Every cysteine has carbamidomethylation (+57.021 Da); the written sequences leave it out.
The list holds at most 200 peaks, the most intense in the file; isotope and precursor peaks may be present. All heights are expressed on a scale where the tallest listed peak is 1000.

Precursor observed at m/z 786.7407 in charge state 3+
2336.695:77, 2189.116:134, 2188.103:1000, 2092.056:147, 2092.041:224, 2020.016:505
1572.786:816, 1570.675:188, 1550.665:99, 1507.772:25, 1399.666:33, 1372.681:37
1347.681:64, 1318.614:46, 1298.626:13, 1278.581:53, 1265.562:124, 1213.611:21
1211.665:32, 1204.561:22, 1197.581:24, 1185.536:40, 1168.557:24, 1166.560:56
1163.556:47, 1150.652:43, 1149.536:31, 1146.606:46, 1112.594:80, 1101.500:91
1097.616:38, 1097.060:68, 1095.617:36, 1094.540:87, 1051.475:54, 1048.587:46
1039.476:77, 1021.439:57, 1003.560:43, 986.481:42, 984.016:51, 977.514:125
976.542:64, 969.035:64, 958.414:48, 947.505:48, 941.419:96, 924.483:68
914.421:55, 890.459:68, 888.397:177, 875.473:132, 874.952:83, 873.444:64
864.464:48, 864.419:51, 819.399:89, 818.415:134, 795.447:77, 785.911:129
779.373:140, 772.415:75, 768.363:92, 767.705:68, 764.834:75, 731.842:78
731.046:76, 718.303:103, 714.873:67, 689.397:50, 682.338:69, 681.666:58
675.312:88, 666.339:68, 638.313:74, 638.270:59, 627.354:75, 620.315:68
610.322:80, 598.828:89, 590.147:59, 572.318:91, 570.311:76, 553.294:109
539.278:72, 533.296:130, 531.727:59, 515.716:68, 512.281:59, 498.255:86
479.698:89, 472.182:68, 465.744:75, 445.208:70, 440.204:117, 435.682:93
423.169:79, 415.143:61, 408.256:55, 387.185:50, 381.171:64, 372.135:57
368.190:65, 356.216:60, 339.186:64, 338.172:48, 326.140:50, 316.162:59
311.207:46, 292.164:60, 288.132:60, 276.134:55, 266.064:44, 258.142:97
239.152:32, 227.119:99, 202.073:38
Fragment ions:
  356.216 LEL internal
  472.182 PGEMG internal
  553.294 PAGDVL internal
  610.322 b7
  675.312 y7
  818.415 y15 2+
  874.952 y16 2+
  924.483 y17 2+
  941.419 y9
  947.505 b10-H2O
  1021.439 y10-NH3
  1094.540 y21 2+
  1149.536 y11-NH3
  1166.560 y11
  2020.016 y19
  2188.103 y21
  2189.116 y21 isotope
Candidate sequences:
  GLPAGDVLELVQKPHEGPGEMGK | 0.85
  other | 0.15
PTMs: none
Formula: C103H168N28O33S
Calculated mass: 2357.2049 Da
Matched intensity: 26%
Cleavages seen: 8 of 22
Precursor neutral mass: 2357.200 Da

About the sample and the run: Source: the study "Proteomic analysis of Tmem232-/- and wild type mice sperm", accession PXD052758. Sampled organism(s): Mus musculus. The sample: material: sperm from caudal epididymis; time: 8 weeks old; multiplexed genotypes: Tmem232 knockout and wild type. The proteins were cleaved with trypsin. Measurements were performed with timsTOF Pro as the instrument. Fragment peaks have been charge-reduced to 1+ wherever their charge could be determined.